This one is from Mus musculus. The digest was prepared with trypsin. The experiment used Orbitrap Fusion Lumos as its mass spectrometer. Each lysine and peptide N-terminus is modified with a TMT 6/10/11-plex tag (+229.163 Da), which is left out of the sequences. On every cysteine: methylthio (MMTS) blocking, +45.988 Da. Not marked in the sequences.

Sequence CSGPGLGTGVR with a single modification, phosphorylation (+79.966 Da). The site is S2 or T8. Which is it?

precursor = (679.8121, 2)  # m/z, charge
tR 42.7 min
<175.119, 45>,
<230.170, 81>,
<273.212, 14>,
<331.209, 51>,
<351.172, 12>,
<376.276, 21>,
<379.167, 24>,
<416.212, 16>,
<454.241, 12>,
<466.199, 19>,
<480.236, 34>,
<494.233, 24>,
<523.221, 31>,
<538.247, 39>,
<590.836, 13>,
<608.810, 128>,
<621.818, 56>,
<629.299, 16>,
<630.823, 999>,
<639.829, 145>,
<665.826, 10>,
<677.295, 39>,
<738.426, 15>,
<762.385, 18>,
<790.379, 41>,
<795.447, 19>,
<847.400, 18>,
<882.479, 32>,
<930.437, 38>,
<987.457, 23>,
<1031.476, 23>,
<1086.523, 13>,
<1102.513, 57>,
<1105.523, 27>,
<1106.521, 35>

ion(s): b3 at 523.221, b5 at 677.295 and b6 at 790.379 | fits: T8 | does not fit: S2. The modification is on T8: CSGPGLGT[+79.9663]GVR.

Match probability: 99%
Identified fragments:
| m/z | ion |
|---|---|
| 175.12 | y1 |
| 331.21 | y3 |
| 379.17 | b1 |
| 466.20 | b2 |
| 523.22 | b3 |
| 677.30 | b5 |
| 790.38 | b6 |
| 847.40 | b7 |
| 738.43 | y8-H3PO4 |
| 795.45 | y9-H3PO4 |
| 882.48 | y10-H3PO4 |
| 930.44 | b8-H3PO4 |
| 987.46 | b9-H3PO4 |
| 1086.52 | b10-H3PO4 |
| 351.17 | a1 |
| 762.39 | a6 |
| 630.82 | prec-H3PO4 2+ |
| 230.17 | whole tag |